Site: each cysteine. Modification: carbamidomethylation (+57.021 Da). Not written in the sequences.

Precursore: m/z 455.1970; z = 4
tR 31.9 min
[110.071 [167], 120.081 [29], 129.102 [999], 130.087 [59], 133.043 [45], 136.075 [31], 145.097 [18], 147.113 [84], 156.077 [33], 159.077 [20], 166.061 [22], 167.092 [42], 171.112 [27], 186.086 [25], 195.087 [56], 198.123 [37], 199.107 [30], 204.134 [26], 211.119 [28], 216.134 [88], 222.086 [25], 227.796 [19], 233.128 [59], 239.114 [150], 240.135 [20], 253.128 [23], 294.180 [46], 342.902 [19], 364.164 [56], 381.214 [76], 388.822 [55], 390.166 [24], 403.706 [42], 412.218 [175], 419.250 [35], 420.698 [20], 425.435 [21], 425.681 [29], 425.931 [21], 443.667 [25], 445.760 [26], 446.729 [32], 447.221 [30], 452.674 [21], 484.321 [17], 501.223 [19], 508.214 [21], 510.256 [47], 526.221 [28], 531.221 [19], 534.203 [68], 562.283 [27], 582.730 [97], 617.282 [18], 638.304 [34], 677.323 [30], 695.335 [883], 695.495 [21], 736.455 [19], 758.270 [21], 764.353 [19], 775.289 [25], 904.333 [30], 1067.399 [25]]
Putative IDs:
#1 THTGEKPYECNHCGK, probability 0.99
Modifications: only the fixed ones
Precursor error: -1.8 ppm
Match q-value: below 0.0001
Measured neutral mass: 1816.759 Da
Residues the ladder does not order: T1-H2, T3-E5, C10-N11
Matched peaks:
* 129.102 = y1-H2O
* 412.218 = internal-GEKP
* 110.071 = imm. H
* 239.114 = b2
* 582.730 = y9^2+
* 147.113 = y1
* 534.203 = y8^2+
* 130.087 = y1-NH3
* 364.164 = y3
* 388.822 = y9^3+
* 133.043 = imm. C(cam)
* 136.075 = imm. Y
* 904.333 = y7
* 526.221 = b5
* 211.119 = a2
* 204.134 = y2
* 1067.399 = y8
* 443.667 = y7-H2O^2+
* 775.289 = y6
* 390.166 = internal-PYE
* 508.214 = b5-H2O
* 758.270 = y6-NH3
* 452.674 = y7^2+
* 501.223 = y4
Likely co-fragmented peptide: SKGQESFK (2+), giving b2 216.134, y2 294.180, y3 381.214, y4 510.256, y6 695.335, b7 764.353

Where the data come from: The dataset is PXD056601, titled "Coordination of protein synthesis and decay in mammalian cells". The sample was obtained from Mus musculus. Cleavage enzyme: trypsin. Spectra were recorded on Orbitrap Exploris 480 using HCD fragmentation.